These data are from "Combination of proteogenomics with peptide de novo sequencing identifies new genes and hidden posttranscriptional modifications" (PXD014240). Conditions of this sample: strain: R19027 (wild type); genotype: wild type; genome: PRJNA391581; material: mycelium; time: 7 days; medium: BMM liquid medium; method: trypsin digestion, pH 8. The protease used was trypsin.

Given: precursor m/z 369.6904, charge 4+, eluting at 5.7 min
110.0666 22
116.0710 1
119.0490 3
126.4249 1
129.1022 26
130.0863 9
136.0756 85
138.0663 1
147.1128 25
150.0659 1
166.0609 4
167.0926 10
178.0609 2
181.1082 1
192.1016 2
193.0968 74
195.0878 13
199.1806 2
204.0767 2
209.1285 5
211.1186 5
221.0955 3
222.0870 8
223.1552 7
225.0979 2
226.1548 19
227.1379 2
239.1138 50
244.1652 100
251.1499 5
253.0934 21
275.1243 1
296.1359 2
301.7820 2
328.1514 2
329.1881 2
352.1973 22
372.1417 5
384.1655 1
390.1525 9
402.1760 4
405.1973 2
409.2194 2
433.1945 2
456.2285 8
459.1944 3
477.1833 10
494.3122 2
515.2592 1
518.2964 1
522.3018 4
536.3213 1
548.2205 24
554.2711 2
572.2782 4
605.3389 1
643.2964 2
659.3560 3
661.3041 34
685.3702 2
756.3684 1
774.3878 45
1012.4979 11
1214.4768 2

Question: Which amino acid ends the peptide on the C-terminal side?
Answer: K = lysine.

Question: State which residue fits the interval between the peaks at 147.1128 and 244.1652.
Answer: Observed difference: 97.0524. Matching residue: proline (P). Residue mass: 97.0528.

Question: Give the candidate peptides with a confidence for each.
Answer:
#1 GYTHIIASHHDPK [confident]

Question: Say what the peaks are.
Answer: 147.1128 (y1), 244.1652 (y2), 221.0955 (b2), 459.1944 (b4), 572.2782 (b5), 685.3702 (b6), 129.1022 (y1-H2O), 130.0863 (y1-NH3), 226.1548 (y2-H2O), 227.1379 (y2-NH3), 554.2711 (b5-H2O), 193.0968 (a2), 211.1186 (int. TH-CO), 223.1552 (int. HI-CO), 225.0979 (int. SH), 239.1138 (int. TH), 251.1499 (int. HI), 253.0934 (int. HD), 275.1243 (int. HH), 296.1359 (int. ASH), 352.1973 (int. THI), 384.1655 (int. YTH-H2O), 390.1525 (int. HHD), 402.1760 (int. YTH), 409.2194 (int. IASH), 433.1945 (int. ASHH), 477.1833 (int. SHHD), 515.2592 (int. YTHI), 136.0756 (imm(Y))

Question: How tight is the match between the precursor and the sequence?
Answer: Calculated m/z: 369.6902; error: +0.5 ppm.